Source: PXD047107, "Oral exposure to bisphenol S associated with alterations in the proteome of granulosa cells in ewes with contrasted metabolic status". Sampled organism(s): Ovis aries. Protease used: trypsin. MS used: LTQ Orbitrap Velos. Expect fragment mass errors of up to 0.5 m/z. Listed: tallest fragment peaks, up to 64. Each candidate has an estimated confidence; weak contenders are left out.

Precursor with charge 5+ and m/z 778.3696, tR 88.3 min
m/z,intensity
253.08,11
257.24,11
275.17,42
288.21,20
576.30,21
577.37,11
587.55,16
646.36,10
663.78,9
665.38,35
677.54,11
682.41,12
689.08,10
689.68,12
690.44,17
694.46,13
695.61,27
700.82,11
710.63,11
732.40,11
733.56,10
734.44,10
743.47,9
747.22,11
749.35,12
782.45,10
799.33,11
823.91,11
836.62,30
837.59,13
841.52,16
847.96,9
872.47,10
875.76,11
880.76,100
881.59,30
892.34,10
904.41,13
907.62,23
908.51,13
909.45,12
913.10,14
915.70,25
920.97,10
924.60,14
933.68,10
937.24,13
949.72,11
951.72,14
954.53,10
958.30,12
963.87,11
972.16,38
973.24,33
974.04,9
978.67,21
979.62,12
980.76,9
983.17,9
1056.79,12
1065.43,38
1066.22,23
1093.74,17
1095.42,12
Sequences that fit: unidentified
Observed mass: 3886.812 Da